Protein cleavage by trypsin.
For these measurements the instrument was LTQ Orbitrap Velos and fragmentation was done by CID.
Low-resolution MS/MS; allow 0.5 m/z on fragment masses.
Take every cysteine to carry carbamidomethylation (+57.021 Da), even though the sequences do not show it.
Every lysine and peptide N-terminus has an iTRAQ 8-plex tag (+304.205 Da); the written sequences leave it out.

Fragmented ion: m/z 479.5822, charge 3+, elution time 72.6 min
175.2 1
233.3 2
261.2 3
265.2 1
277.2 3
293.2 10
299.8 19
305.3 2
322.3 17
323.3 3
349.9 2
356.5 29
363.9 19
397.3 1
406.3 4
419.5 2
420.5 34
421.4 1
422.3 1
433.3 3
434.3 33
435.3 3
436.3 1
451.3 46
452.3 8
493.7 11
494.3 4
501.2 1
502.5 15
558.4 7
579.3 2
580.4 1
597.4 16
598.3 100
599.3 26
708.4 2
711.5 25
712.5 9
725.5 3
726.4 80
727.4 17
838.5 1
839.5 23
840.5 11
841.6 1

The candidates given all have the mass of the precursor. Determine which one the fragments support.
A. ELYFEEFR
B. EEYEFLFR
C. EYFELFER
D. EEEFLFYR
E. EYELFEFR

Best fit: E

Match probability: 0.99
Ions assigned:
299.8  y4^2
322.3  y2
356.5  y5^2
363.9  b3^2
406.3  a1
420.5  b4^2
433.3  y3-H2O
434.3  b1
435.3  b1 13C
451.3  y3
452.3  y3 13C
502.5  y7^2
558.4  b6^2
597.4  b2
598.3  y4
599.3  y4 13C
708.4  b3-H2O
711.5  y5
712.5  y5 13C
726.4  b3
727.4  b3 13C
839.5  b4